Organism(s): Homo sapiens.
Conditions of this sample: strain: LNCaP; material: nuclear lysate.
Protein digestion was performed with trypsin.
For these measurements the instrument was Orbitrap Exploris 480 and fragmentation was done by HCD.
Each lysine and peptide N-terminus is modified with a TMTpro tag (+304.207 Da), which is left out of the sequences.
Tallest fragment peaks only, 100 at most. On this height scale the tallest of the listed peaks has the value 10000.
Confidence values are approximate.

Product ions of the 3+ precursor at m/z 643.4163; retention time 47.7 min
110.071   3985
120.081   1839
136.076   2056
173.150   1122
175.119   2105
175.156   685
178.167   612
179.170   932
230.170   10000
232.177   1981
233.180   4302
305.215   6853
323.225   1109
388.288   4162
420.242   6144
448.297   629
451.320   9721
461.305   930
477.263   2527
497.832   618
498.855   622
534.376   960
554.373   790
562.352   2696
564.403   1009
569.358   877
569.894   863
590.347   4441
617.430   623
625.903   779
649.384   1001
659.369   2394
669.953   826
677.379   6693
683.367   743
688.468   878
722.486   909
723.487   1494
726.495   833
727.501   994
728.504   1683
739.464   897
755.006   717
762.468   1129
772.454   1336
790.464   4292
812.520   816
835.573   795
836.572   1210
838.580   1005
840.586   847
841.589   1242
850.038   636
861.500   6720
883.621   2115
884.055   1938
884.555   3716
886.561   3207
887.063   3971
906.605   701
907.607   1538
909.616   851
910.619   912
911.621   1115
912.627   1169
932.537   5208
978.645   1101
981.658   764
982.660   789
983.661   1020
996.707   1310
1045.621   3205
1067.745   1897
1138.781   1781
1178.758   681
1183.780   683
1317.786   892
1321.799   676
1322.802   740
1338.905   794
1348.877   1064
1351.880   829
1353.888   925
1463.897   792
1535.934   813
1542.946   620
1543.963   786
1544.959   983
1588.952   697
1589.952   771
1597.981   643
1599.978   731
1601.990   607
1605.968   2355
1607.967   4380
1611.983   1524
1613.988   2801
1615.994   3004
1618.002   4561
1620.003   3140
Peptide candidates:
1. LEISNAIKK (highly likely, 85%)
2. something else (less likely, 15%)
Calculated monoisotopic mass: 1927.2288 Da
Mass error: -0.9 ppm
Share of listed intensity explained: 22%
Bonds covered: 5 of 8
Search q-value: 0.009
Protein match: Nuclear body protein SP140-like protein (SP140L, Q9H930)
Precursor neutral mass: 1927.227 Da
Labelled peaks: whole tag at 305.22, y1 at 451.32, y7+++ at 461.31, y3++ at 498.86, y4++ at 534.38, y6-H2O++ at 625.90, b8++ at 739.46, b5 at 861.50, y2 at 883.62, b6 at 932.54, y3 at 996.71, b7 at 1045.62, y4 at 1067.75